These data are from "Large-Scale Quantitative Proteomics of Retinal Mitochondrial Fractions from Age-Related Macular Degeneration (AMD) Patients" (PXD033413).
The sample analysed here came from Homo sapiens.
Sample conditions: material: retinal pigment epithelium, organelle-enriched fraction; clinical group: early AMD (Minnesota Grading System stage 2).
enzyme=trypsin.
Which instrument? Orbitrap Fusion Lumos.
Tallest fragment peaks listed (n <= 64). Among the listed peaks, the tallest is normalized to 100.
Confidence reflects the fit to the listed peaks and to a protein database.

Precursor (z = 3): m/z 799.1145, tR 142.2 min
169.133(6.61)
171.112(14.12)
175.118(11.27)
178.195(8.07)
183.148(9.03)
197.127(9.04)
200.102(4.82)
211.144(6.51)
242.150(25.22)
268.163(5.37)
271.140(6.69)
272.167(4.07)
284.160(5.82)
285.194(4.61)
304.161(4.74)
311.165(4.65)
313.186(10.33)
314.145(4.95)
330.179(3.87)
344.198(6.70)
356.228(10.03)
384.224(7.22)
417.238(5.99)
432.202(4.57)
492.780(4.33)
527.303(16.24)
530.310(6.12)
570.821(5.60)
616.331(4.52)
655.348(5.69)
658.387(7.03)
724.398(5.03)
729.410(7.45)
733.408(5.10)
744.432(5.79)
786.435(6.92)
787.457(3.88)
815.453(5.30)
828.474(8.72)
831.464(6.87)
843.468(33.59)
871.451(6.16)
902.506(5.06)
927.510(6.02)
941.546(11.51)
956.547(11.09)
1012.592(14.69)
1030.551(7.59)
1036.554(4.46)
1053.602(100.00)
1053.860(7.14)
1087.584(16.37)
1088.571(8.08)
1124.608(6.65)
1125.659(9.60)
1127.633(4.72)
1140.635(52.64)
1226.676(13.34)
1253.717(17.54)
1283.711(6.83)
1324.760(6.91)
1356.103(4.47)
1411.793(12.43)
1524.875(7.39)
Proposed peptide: GLAAAGSPVFLSALSPLGQQLLER, 0.99
Mods: none; Formula: C108H179N29O32; Calculated monoisotopic mass: 2394.3271 Da; Mass error: -2.3 ppm; Intensity explained: 65%; Bond coverage: 16 of 23; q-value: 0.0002; Species: Homo sapiens; Stretches of unproven order: G1-L2, G6-V9, G18-Q19, Q20-L22
What each peak is:
169.133	int PV-CO
171.112	b2
175.118	y1
183.148	int PL-CO
197.127	int PV
200.102	int AAG
211.144	int PL
242.150	b3
268.163	int PLG
271.140	int AAAG
284.160	int SPV
304.161	y2
313.186	b4
314.145	int GQQ
344.198	int PVF
356.228	a5
384.224	b5
527.303	y9++
570.821	y10++
658.387	y5
724.398	b9
843.468	y7
956.547	y8
1053.602	y9
1124.608	b13-H2O
1140.635	y10
1253.717	y11
1324.760	y12
1411.793	y13
1524.875	y14